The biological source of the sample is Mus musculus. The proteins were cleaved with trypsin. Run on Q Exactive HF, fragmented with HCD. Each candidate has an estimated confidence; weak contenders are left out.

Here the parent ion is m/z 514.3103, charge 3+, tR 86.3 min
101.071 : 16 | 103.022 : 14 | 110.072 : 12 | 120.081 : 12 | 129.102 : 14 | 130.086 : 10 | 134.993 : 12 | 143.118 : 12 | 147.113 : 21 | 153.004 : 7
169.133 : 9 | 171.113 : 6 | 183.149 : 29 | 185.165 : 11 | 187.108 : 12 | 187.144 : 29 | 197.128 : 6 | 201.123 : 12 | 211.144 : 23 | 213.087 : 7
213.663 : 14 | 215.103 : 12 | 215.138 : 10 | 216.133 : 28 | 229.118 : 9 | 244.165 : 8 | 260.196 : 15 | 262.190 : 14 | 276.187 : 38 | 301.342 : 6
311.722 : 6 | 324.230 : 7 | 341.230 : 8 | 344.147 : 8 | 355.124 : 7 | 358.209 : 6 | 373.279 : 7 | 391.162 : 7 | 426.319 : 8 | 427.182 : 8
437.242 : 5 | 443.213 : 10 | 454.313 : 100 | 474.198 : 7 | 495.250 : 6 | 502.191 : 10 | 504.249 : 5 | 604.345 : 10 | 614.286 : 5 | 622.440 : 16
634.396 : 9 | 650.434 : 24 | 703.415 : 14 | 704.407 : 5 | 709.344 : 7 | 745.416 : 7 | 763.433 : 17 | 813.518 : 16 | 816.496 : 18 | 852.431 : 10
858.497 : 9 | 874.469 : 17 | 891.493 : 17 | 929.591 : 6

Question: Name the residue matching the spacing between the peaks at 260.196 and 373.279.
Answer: The residue mass of leucine or isoleucine (L/I) is 113.084, which matches the gap of 113.083.

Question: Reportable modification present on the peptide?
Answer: No, nothing to report.

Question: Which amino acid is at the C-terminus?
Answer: Residue: lysine (K).

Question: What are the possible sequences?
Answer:
#1 ARLLPVQENFLLK (0.99)

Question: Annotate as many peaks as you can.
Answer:
147.113 → y1
260.196 → y2
373.279 → y3
187.144 → y3^2
634.396 → y5
763.433 → y6
891.493 → y7
341.230 → b3
454.313 → b4
276.187 → b5^2
650.434 → b6
129.102 → y1-H2O
130.086 → y1-NH3
745.416 → y6-H2O
874.469 → y7-NH3
437.242 → y7-H2O^2
426.319 → a4
622.440 → a6
324.230 → internal LLP
391.162 → internal ENF
101.071 → imm Q
120.081 → imm F

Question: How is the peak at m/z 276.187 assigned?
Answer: The ion at m/z 276.187 is b5^2, corresponding to the first 5 residues (ARLLP), charge 2+.

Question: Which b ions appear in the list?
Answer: b3, b4, b5 and b6.

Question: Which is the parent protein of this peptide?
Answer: Calbindin (Calb1, P12658), residues 168 to 180.